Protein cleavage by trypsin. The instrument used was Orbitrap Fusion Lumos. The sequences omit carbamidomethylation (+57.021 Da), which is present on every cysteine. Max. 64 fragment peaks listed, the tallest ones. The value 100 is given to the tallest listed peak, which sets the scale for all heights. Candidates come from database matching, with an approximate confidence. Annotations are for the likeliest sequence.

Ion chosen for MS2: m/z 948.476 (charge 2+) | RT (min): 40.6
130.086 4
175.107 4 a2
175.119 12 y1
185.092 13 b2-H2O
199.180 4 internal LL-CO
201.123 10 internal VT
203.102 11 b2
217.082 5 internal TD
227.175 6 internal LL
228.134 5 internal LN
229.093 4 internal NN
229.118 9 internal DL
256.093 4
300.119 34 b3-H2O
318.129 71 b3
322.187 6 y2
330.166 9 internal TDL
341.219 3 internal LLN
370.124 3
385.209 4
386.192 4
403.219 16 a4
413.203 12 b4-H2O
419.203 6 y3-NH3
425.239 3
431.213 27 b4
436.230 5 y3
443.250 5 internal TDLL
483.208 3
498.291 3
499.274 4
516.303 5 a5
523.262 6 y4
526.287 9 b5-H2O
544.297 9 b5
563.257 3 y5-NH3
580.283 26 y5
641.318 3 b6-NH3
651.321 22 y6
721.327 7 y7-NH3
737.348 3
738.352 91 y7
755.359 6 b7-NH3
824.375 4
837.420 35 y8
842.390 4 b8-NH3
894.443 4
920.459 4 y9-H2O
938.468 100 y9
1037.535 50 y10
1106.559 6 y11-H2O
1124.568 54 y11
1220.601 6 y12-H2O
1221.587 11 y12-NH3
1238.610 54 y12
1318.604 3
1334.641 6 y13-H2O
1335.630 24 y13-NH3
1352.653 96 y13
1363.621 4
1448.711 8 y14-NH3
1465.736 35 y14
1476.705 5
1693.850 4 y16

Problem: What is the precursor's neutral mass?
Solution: 1894.937 Da; that is (m/z − 1.00728) times 2.

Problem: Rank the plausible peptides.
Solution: TTDLLNNSVTVSAGSNFR (0.99)

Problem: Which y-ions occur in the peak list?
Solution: y1, y2, y3, y4, y5, y6, y7, y8, y9, y10, y11, y12, y13, y14 and y16.

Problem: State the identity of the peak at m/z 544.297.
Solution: Identity of m/z 544.297: b5 - the first 5 residues (TTDLL), charge 1+.